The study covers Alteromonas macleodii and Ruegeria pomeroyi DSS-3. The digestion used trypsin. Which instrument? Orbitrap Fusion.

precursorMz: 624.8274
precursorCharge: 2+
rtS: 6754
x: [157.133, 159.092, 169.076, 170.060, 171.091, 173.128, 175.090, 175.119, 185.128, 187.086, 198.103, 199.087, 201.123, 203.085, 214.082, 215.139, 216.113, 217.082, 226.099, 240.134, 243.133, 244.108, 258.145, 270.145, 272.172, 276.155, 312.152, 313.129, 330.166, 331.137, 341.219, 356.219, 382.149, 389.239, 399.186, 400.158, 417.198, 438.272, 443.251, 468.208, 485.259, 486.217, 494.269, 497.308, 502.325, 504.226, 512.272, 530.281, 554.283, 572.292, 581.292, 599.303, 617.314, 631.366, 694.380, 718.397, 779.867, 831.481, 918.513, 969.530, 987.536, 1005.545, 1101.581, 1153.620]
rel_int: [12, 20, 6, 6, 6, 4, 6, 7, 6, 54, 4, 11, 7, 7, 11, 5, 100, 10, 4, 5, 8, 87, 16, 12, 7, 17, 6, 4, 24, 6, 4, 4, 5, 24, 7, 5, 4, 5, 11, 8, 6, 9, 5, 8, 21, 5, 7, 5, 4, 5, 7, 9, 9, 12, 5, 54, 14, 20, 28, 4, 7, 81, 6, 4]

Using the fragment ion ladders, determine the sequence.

For the precursor at m/z 624.8274 in charge state 2+, the neutral mass is 1247.640 Da.

y series (read from the C-terminus; start 19.018, water plus a proton):
y2 276.155: +257.137 = a gap, perhaps E + K, or R + T
y3 389.239: +113.084 = L/I
y4 502.325: +113.086 = L/I
y5 631.366: +129.041 = E
y6 718.397: +87.031 = S
y7 831.481: +113.084 = L/I
y8 918.513: +87.032 = S
y9 1005.545: +87.032 = S
MH+ minus the last y ion: 243.10 = a gap, perhaps D + K, or D + Q, or E + N, or G + W

b ladder from the N-terminus, baseline proton = 1.007:
b2 244.108: +243.101 = a gap, perhaps D + Q, or E + N, or G + W
b3 331.137: +87.029 = S

From these steps alone: [243.101 Da]SSLSELL[257.137 Da]. L = Leu or Ile.

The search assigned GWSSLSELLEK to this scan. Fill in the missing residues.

243.101 Da is GW, whose residues add up to 243.101.
257.137 Da is EK, whose residues add up to 257.138.
Peptide mass: 1247.640 Da (calculated).

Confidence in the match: very strong
Annotated peaks: 216.113 a2 | 244.108 b2 | 1005.545 y9 | 718.397 y6 | 918.513 y8 | 389.239 y3 | 330.166 LSE internal | 502.325 y4 | 159.092 imm(W) | 831.481 y7 | 276.155 y2 | 258.145 y2-H2O | 631.366 y5 | 443.251 LSEL internal | 217.082 SE internal | 243.133 EL internal | 201.123 SL internal | 987.536 y9-H2O | 331.137 b3 | 485.259 ELLE internal | 400.158 b4-H2O | 494.269 y9-H2O(2+) | 215.139 EL-CO internal | 226.099 b2-H2O | 173.128 SL-CO internal | 356.219 ELL internal | 417.198 SLSE internal | 313.129 b3-H2O